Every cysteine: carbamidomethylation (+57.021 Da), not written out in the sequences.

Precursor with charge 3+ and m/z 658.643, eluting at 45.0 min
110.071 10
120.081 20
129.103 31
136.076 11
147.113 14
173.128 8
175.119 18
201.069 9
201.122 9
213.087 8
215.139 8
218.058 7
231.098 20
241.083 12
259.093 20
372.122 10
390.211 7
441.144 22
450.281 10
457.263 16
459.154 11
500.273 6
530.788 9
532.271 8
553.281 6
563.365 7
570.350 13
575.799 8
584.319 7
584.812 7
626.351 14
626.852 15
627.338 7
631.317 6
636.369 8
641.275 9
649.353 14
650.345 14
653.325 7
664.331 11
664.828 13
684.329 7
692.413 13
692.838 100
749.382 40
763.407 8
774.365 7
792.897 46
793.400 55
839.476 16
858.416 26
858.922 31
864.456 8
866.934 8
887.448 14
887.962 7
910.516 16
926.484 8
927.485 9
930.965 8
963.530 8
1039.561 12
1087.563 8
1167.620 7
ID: EEMSLGCQEAFEIFKR
Certainty: 0.99
Lower-ranked matches: none close
Formula: C85H132N22O28S2
Calculated mass: 1972.9023 Da
Matched intensity: 60%
Backbone bonds with an ion: 13 of 15
Peak annotations: 175.119 [y1]; 450.281 [y3]; 563.365 [y4]; 692.413 [y5]; 839.476 [y6]; 910.516 [y7]; 1039.561 [y8]; 1167.620 [y9]; 584.319 [y9^2]; 664.331 [y10^2]; 692.838 [y11^2]; 749.382 [y12^2]; 792.897 [y13^2]; 858.416 [y14^2]; 259.093 [b2]; 575.799 [y9-NH3^2]; 684.329 [y11-NH3^2]; 241.083 [b2-H2O]; 372.122 [b3-H2O]; 459.154 [b4-H2O]; 231.098 [a2]; 173.128 [internal SL-CO]; 201.122 [internal SL]; 218.058 [internal GC]; 120.081 [immonium F]; 664.828 [y10^2 isotope]; 793.400 [y13^2 isotope]; 858.922 [y14^2 isotope]

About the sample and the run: Sample details: run type: standard. Acquired with HCD fragmentation. Sample: chemically synthesised peptides.